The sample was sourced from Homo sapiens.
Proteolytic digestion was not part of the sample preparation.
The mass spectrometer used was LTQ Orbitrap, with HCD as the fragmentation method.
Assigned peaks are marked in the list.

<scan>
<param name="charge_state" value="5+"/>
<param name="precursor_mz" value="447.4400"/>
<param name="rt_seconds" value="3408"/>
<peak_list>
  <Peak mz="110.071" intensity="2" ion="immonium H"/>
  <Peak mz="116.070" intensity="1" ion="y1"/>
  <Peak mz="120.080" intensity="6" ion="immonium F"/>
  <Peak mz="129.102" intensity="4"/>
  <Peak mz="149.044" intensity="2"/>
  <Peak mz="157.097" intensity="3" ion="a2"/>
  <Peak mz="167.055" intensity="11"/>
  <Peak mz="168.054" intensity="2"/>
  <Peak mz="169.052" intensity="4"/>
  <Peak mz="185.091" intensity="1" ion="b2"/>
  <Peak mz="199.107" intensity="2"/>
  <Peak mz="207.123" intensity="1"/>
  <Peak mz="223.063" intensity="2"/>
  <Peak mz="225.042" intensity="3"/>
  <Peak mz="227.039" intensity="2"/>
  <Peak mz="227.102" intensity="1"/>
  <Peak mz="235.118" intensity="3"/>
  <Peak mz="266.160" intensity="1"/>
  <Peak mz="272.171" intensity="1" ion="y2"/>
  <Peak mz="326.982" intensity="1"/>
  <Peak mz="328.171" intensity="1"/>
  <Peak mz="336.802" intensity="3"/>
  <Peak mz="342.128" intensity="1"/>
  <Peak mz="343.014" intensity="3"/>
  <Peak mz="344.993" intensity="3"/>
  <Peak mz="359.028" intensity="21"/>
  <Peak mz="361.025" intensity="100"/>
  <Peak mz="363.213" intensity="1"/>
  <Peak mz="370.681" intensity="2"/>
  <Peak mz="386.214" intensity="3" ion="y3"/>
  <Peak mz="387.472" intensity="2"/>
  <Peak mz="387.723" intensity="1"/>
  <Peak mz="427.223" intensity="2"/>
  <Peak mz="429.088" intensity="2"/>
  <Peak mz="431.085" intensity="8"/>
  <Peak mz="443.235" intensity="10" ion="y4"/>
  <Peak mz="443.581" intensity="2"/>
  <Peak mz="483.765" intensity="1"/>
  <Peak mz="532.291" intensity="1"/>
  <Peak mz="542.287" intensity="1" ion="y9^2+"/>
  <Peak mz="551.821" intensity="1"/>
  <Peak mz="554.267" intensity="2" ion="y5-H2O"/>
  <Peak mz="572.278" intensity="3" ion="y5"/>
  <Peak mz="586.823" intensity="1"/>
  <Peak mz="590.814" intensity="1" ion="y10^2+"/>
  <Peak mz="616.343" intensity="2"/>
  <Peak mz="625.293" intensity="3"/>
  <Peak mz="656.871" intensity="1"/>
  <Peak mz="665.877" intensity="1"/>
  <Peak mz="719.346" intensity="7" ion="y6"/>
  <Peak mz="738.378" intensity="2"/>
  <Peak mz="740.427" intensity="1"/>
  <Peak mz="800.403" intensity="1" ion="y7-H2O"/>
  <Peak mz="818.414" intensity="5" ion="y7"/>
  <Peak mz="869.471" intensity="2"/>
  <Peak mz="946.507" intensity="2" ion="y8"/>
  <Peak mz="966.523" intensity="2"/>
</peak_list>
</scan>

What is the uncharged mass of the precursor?
A neutral mass of 2232.164 Da follows from (m/z − 1.00728) × 5.

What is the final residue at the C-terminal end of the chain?
P, that is, proline.

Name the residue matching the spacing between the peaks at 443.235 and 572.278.
The separation is 129.043, consistent with glutamate (E) at residue mass 129.043.

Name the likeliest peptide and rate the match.
SPEDLERLLPHKVFEGNRP - 99%

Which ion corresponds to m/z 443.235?
m/z 443.235 is assigned as y4, that is, the last 4 residues (GNRP), charge 1+.

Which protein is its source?
Glucose-6-phosphate isomerase (GPI, P06744), residues 455 to 473.